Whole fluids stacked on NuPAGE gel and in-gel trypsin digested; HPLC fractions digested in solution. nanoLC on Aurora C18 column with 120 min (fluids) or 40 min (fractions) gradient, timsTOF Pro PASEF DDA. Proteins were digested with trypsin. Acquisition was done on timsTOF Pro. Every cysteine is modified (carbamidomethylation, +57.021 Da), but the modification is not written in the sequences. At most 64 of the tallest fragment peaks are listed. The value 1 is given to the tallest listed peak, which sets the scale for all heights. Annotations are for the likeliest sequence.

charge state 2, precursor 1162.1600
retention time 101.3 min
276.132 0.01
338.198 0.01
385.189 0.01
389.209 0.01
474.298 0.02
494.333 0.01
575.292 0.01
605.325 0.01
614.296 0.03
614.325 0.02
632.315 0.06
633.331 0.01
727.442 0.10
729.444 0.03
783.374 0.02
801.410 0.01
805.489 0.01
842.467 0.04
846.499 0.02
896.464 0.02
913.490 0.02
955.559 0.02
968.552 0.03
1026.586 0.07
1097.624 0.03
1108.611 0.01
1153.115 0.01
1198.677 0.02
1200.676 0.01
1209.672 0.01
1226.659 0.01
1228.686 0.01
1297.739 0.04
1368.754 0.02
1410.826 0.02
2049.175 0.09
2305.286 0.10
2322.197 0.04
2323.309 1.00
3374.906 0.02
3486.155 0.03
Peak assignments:
* 474.30 = y4
* 727.44 = y7 +PGV
* 842.47 = y8 +D
* 955.56 = y9 +L
* 1097.62 = y11 +AA
* 1198.68 = y12 +T
* 1410.83 = y14 +LV
* 846.50 = y17^2 +PAL
* 276.13 = b2 +QF
* 389.21 = b3 +L
* 575.29 = b4 +W
* 632.32 = b5 +G
* 913.49 = b8 +PAL
* 1026.59 = b9 +L
* 1297.74 = b12 +VTA
* 1368.75 = b13 +A
* 614.30 = b5-H2O
* 783.37 = b7-NH3
* 896.46 = b8-NH3
* 1108.61 = b10-NH3
* 1209.67 = b11-NH3
* 2323.31 = precursor
* 494.33 = int(PALLV)
Best match: QFLWGPALLVTAALDPGVTVVR - 0.99
Modifications: none | Elemental formula: C110H175N27O28 | Calculated mass: 2322.3100 Da | Precursor mass error: -2.0 ppm | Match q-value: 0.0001 | Observed mass: 2322.305 Da